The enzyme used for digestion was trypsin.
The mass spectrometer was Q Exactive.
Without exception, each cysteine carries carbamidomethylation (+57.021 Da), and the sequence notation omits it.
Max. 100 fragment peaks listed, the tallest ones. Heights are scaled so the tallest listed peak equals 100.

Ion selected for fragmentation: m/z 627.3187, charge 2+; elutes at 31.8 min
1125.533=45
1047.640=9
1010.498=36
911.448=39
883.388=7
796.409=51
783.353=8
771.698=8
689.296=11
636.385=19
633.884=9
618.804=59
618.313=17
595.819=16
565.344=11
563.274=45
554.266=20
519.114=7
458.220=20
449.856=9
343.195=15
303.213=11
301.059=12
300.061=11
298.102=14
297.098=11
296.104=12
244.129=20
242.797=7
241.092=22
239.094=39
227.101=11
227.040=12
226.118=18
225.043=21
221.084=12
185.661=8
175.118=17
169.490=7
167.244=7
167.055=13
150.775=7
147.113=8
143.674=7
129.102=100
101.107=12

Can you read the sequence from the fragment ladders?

For the precursor at m/z 627.3187 in charge state 2+, the neutral mass is 1252.623 Da.

The y series goes from the C-terminus, and its starting value is water plus a proton (19.018):
y1 147.113: +128.095 = K
y2 303.213: +156.100 = R
y4 565.344: +262.131 = possibly V + Y
y5 636.385: +71.041 = A
y6 796.409: +160.024 = C(+57.02)
y7 911.448: +115.039 = D
y8 1010.498: +99.050 = V
y9 1125.533: +115.035 = D
Mass difference, last y ion to MH+: 128.10 = K

The b series goes from the N-terminus, and its starting value is a proton (1.007):
b2 244.129: +243.122 = possibly D + K, or R + S
b3 343.195: +99.066 = V
b4 458.220: +115.025 = D
b6 689.296: +231.076 = possibly A + C(+57.02)

The steps fix KDVDCA{262.131}RK, where a mass stands for residues that they leave open.

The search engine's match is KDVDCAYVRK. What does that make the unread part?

262.131 Da is YV, whose residues add up to 262.132.
Total: 1252.623 Da calculated, 1252.623 Da from the precursor.

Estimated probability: 99%
Peak identities: 101.107 a1, 129.102 y1-H2O, 147.113 y1, 226.118 b2-H2O, 227.101 b2-NH3, 244.129 b2, 303.213 y2, 343.195 b3, 458.220 b4, 554.266 b9^2+, 563.274 y9^2+, 565.344 y4, 618.313 p-H2O^2+, 618.804 p-NH3^2+, 636.385 y5, 689.296 b6, 796.409 y6, 911.448 y7, 1010.498 y8, 1125.533 y9